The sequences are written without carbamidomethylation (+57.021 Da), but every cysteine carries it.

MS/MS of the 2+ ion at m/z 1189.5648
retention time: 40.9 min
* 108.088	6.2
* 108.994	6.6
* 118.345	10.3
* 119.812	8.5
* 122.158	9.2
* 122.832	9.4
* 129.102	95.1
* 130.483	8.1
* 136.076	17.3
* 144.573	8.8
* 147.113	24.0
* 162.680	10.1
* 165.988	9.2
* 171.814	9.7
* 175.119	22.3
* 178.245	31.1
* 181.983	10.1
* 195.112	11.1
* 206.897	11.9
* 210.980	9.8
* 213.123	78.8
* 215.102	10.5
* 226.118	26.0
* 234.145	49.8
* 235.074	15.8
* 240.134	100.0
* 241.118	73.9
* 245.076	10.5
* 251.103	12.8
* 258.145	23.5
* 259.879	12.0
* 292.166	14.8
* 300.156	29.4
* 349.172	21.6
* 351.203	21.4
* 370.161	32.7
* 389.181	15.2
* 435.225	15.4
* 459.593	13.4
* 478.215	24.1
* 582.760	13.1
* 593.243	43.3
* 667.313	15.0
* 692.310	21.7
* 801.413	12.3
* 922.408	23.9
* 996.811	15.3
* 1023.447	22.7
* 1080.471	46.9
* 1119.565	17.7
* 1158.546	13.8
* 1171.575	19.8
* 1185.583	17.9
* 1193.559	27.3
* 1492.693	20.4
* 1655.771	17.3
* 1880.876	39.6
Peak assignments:
y1 147.113
y2 234.145
y3 349.172
y4 478.215
y5 593.243
y6 692.310
y8 922.408
y9 1023.447
y10 1080.471
y11 1193.559
y14 1492.693
y15 1655.771
y17 1880.876
b2 241.118
b3 370.161
b10 1185.583
y1-H2O 129.102
a2 213.123
internal VD 215.102
internal PQ 226.118
internal EK-H2O 240.134
internal DE 245.076
internal EK 258.145
internal GLE 300.156
internal PQY 389.181
imm(Y) 136.076
Proposed sequence: (+26)-DVEKPQYGLELGTTEVDEDSK
Estimated confidence: leaning
Neutral mass: 2377.115 Da

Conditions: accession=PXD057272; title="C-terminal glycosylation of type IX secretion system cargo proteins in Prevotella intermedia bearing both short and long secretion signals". The sample was prepared from Prevotella intermedia ATCC 25611 = DSM 20706. Conditions of this sample: strain: ATCC 25611; medium: brain-heart infusion and tryptic soy broth with hemin, vitamin K and cysteine; time: 24 h growth. For digestion, trypsin was used. Instrument of acquisition: Orbitrap Fusion Lumos.